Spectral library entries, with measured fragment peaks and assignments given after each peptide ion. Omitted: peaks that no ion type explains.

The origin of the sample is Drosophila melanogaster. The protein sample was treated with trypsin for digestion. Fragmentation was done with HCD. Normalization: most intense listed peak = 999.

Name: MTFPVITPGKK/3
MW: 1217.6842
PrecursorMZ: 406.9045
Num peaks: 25
104.054 313 immonium M
120.082 746 immonium F
129.103 630 y1-H2O
130.087 139 y1-NH3
147.113 264 y1
205.102 151 a2
215.085 103 b2-H2O
233.096 93 b2
275.209 202 y2
283.178 308 internal-PGK
310.214 89 internal-PVI
332.230 132 y3
344.199 103 internal-FPV
362.155 185 b3-H2O
411.268 103 y8-H2O²⁺
420.273 146 y8²⁺
429.284 999 y4
477.219 147 b4
512.324 91 y5-H2O
530.333 280 y5
558.277 89 b5-H2O
576.288 122 b5
643.418 373 y6
742.484 153 y7
839.538 264 y8
Confidence in the match: 99%

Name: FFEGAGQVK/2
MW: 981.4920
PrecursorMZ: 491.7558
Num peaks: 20
102.056 52 immonium E
120.082 999 immonium F
129.067 22 internal-GA
129.103 200 y1-H2O
130.087 74 y1-NH3
147.114 149 y1
186.088 44 internal-GQ
246.183 38 y2
249.124 44 internal-FE-CO
257.126 23 internal-AGQ
267.150 437 a2
277.119 29 internal-FE
295.145 82 b2
314.147 26 internal-GAGQ
431.263 60 y4
502.302 23 y5
559.320 192 y6
670.354 99 y7-H2O
688.366 310 y7
835.437 95 y8
Confidence in the match: 99%

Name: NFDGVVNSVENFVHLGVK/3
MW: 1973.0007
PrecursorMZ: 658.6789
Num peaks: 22
110.072 120 immonium H
120.082 999 immonium F
129.103 151 y1-H2O
130.087 102 y1-NH3
147.113 163 y1
234.125 661 a2
262.120 210 b2
272.125 259 internal-DGV
283.143 82 internal-VNS-H2O
301.152 75 internal-VNS
303.204 96 y3
416.288 150 y4
553.347 186 y5
652.417 154 y6
790.437 295 y15-H2O²⁺
799.490 76 y7
913.531 135 y8
1024.563 92 y9-H2O
1042.570 212 y9
1141.637 161 y10
1228.673 100 y11
1342.716 130 y12
Confidence in the match: 99%